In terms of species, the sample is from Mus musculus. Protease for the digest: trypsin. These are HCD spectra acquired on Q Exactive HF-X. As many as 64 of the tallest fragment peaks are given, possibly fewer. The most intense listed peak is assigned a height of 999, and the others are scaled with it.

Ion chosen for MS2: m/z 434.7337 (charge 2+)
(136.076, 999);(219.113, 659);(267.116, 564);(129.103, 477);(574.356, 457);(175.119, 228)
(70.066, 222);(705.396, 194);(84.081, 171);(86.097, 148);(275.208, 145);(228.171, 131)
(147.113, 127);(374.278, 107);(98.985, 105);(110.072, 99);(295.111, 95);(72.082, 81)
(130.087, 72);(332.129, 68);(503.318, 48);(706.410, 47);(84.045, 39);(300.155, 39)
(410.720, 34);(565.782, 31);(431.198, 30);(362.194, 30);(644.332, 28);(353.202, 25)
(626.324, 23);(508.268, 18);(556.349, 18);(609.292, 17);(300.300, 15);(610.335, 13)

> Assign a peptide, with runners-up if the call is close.
1. YMAEVKK (0.99)

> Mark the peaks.
ion	m/z
y1	147.113
y2	275.208
y3	374.278
y4	503.318
y5	574.356
y6	705.396
y6^2	353.202
b2	295.111
y1-H2O	129.103
y1-NH3	130.087
y5-H2O	556.349
a2	267.116
int VK	228.171
int AEV	300.155
int MAE	332.129
int MAEV	431.198
V immonium	72.082
E-H2O immonium	84.045
K-NH3 immonium	84.081
Y immonium	136.076

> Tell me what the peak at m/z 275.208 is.
m/z 275.208 is due to y2, that is, the last 2 residues (KK), charge 1+.

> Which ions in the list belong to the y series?
y1, y2, y3, y4, y5 and y6.